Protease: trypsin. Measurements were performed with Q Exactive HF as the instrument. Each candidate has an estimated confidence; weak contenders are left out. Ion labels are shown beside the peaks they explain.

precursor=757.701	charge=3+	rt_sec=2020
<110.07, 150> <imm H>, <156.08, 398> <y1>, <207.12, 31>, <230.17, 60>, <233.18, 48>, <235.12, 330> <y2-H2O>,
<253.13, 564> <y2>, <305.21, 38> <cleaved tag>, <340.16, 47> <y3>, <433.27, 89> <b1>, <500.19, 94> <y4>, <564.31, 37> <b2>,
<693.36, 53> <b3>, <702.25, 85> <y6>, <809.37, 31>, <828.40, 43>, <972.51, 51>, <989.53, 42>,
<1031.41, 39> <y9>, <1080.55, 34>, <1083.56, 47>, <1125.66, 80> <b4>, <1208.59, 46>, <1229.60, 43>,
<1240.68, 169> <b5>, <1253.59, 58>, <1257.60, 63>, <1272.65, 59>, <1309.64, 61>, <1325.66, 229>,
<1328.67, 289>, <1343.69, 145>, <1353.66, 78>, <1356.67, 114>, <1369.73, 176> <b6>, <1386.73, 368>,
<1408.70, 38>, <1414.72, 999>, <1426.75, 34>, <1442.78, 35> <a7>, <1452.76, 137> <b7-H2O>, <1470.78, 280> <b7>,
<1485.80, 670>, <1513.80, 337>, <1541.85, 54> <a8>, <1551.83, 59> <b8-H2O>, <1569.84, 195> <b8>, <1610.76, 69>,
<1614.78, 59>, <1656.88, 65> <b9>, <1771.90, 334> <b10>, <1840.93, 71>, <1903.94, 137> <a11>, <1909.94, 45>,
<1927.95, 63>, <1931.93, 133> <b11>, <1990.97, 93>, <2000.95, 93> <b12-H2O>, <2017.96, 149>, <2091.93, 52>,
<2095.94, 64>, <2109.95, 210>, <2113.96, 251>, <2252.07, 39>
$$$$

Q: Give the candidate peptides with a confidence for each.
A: [+304.2071]-QMEK[+304.2071]DETVSDC[+57.0215]SPH (confidence 0.99)

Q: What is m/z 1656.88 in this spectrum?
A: At m/z 1656.88 the ion is b9, which denotes the first 9 residues (QMEKDETVS), charge 1+.